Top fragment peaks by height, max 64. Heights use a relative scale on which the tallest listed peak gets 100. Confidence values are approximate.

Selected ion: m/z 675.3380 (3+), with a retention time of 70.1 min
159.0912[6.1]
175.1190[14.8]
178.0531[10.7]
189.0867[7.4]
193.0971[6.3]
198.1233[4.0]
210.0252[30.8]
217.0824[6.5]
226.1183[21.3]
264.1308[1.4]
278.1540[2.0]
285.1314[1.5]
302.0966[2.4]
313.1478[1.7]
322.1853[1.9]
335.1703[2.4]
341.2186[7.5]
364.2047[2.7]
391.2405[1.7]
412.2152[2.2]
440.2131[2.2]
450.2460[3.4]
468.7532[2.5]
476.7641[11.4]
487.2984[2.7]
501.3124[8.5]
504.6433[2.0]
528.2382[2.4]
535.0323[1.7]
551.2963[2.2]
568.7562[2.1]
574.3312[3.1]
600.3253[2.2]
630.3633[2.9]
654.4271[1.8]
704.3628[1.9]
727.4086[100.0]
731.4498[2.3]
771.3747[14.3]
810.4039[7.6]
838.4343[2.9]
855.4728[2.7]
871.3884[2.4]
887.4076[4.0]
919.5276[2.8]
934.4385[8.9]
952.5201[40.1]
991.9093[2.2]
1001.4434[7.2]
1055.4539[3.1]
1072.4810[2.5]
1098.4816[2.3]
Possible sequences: {"[+43.0058]-KTQELEDNAPQPENVLR": "45%", "K[+43.0058]TQELEDNAPQPENVLR": "10%"}
Peak identities, taking the likeliest candidate: 175.1190 [y1] | 198.1233 [PQ-CO internal] | 226.1183 [PQ internal] | 364.2047 [y6²⁺] | 440.2131 [PENV internal] | 476.7641 [y8²⁺] | 501.3124 [y4] | 528.2382 [b9-NH3²⁺] | 630.3633 [y5] | 727.4086 [y6] | 838.4343 [y7-NH3] | 855.4728 [y7] | 887.4076 [b7] | 952.5201 [y8] | 1001.4434 [b8] | 1055.4539 [b9-NH3] | 1072.4810 [b9]

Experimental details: The sample comes from Salmo salar. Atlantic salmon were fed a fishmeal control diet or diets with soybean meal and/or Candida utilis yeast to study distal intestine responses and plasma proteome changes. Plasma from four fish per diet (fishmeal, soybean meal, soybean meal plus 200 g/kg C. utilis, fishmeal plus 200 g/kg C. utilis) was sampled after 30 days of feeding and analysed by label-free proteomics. The sample: material: blood plasma. Digestion of the proteins employed trypsin. Measurements were performed with Q Exactive as the instrument.